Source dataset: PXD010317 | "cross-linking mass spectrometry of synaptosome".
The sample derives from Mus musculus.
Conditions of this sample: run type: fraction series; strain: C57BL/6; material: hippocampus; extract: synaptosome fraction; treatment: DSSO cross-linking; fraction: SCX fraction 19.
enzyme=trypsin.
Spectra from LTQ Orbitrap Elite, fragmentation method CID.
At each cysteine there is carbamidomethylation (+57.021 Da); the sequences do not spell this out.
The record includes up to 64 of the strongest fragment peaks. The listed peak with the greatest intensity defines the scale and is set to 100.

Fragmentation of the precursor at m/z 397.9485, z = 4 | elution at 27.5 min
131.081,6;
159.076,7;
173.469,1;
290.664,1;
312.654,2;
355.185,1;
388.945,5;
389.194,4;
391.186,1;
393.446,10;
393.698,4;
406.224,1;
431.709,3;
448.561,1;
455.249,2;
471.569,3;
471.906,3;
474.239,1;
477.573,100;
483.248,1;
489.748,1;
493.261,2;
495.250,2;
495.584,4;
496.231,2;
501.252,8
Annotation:
a2	131.081
b2	159.076
b6-H2O++	290.664
y6++	312.654
b7-H2O++	355.185
precursor-H2O++++	393.446
precursor-NH3++++	393.698
y4	406.224
y8++	431.709
y12+++	448.561
b9-H2O++	474.239
y13+++	477.573
b9++	483.248
y5	493.261
y9++	496.231
y14+++	501.252
Ranking:
#1 SASRPVETHMSATSK, 99%
PTMs: none
Chemical formula: C64H109N21O24S
Calculated monoisotopic mass: 1587.7675 Da
Error: -1.6 ppm
Bond coverage: 8 of 14
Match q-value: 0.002
Source protein: Protein OSCP1 (Oscp1, Q8BHW2)
Protein positions: 252-266
Precursor neutral mass: 1587.765 Da
Residues whose order the peaks leave open: R4-V6, T8-H9, A12-K15